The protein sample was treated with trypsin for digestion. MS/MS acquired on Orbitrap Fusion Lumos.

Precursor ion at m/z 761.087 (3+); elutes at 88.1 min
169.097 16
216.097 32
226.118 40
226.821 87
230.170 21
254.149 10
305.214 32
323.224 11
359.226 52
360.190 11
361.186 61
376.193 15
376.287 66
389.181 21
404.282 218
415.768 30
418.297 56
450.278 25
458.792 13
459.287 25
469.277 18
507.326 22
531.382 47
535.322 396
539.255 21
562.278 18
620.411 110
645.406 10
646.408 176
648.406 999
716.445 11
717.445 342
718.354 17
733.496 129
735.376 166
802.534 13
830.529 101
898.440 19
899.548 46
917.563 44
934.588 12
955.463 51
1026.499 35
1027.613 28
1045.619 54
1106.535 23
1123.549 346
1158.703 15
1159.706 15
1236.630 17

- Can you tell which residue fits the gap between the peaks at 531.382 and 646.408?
  Measured gap 115.026 versus residue mass 115.027: a match to aspartate (D).

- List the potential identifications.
  * (tmtpro)-LIDALSQLPAGYPVYSNR - very high

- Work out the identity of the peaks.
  {"y_3": 376.193, "y_4": 539.255, "y_6": 735.376, "y_7": 898.440, "y_8": 955.463, "y_9": 1026.499, "y_10": 1123.549, "y_10++": 562.278, "y_11": 1236.630, "b_1": 418.297, "b_2": 531.382, "b_3": 646.408, "b_4": 717.445, "b_5": 830.529, "b_6": 917.563, "b_7": 1045.619, "b_8": 1158.703, "y_6-NH3": 718.354, "b_6-H2O": 899.548, "b_7-H2O": 1027.613, "a_5": 802.534, "int PAG": 226.118, "int YPV": 360.190, "int PAGY": 389.181, "tag ion": 305.214, "b_8 iso1": 1159.706}

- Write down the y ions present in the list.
  y3, y4, y6, y7, y8, y9, y10 and y11.

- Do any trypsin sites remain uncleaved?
  No, none.

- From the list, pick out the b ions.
  b1, b2, b3, b4, b5, b6, b7 and b8.